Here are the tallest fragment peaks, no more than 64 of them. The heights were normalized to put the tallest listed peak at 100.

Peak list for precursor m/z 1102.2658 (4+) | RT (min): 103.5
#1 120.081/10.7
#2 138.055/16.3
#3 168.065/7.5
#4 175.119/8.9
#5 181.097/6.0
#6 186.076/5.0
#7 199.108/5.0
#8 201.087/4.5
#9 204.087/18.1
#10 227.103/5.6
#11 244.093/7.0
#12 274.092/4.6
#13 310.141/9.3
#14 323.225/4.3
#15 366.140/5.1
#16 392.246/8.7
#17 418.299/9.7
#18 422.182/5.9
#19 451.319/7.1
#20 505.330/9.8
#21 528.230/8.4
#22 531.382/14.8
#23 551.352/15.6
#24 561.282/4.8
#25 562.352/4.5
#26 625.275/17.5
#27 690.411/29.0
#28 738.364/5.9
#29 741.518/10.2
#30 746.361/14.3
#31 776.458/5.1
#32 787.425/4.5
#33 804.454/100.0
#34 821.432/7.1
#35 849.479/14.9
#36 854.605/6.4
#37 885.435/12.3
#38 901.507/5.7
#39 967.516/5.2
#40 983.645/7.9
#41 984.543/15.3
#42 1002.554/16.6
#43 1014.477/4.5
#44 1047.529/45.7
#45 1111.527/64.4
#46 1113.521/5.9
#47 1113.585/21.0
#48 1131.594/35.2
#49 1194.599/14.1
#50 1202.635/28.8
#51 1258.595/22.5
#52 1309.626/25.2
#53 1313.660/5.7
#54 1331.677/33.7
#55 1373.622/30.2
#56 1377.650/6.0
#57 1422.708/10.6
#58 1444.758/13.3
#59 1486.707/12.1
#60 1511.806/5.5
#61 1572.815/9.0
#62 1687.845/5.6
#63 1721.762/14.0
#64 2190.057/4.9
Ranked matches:
1. [TMTpro]-SLGQNPTEAELQDM[Oxidation]INEVDADGNGTIDFPEFLTMM[Oxidation]AR: weak, 60%
2. [TMTpro]-SLGQNPTEAELQDM[Oxidation]INEVDADGNGTIDFPEFLTM[Oxidation]MAR: very weak, 35%
Localization is not certain.
Neutral mass: 4405.034 Da
Peak labels under the best match:
#1 120.081/10.7 <imm F>
#2 138.055/16.3 <unassigned>
#3 168.065/7.5 <unassigned>
#4 175.119/8.9 <y(1)>
#5 181.097/6.0 <int PT-18>
#6 186.076/5.0 <unassigned>
#7 199.108/5.0 <int PT>
#8 201.087/4.5 <int EA>
#9 204.087/18.1 <unassigned>
#10 227.103/5.6 <int PE>
#11 244.093/7.0 <int QD>
#12 274.092/4.6 <unassigned>
#13 310.141/9.3 <unassigned>
#14 323.225/4.3 <unassigned>
#15 366.140/5.1 <unassigned>
#16 392.246/8.7 <b(1)>
#17 418.299/9.7 <unassigned>
#18 422.182/5.9 <unassigned>
#19 451.319/7.1 <unassigned>
#20 505.330/9.8 <b(2)>
#21 528.230/8.4 <int PTEAE>
#22 531.382/14.8 <unassigned>
#23 551.352/15.6 <unassigned>
#24 561.282/4.8 <y(5)-64>
#25 562.352/4.5 <b(3)>
#26 625.275/17.5 <y(5)>
#27 690.411/29.0 <b(4)>
#28 738.364/5.9 <y(6)>
#29 741.518/10.2 <unassigned>
#30 746.361/14.3 <unassigned>
#31 776.458/5.1 <a(5)>
#32 787.425/4.5 <b(5)-17>
#33 804.454/100.0 <b(5)>
#34 821.432/7.1 <y(7)-64>
#35 849.479/14.9 <unassigned>
#36 854.605/6.4 <unassigned>
#37 885.435/12.3 <y(7)>
#38 901.507/5.7 <b(6)>
#39 967.516/5.2 <unassigned>
#40 983.645/7.9 <unassigned>
#41 984.543/15.3 <b(7)-18>
#42 1002.554/16.6 <b(7)>
#43 1014.477/4.5 <y(8)>
#44 1047.529/45.7 <y(9)-64>
#45 1111.527/64.4 <y(9)>
#46 1113.521/5.9 <unassigned>
#47 1113.585/21.0 <b(8)-18>
#48 1131.594/35.2 <b(8)>
#49 1194.599/14.1 <y(10)-64>
#50 1202.635/28.8 <b(9)>
#51 1258.595/22.5 <y(10)>
#52 1309.626/25.2 <y(11)-64>
#53 1313.660/5.7 <b(10)-18>
#54 1331.677/33.7 <b(10)>
#55 1373.622/30.2 <y(11)>
#56 1377.650/6.0 <unassigned>
#57 1422.708/10.6 <y(12)-64>
#58 1444.758/13.3 <b(11)>
#59 1486.707/12.1 <y(12)>
#60 1511.806/5.5 <unassigned>
#61 1572.815/9.0 <b(12)>
#62 1687.845/5.6 <b(13)>
#63 1721.762/14.0 <unassigned>
#64 2190.057/4.9 <unassigned>

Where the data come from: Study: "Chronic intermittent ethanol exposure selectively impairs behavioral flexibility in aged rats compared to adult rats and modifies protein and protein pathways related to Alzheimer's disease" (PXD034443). The biological source of the sample is Rattus norvegicus. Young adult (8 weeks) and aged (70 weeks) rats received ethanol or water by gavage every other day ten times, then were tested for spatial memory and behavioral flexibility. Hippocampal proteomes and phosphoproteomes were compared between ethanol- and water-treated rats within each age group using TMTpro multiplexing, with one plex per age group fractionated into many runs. Sample details: material: hippocampus; time: young adult (8 weeks old at start); tmt mix: ethanol gavage and water gavage rats; fraction: 20. Digestion protease: trypsin. Instrument = Q Exactive HF.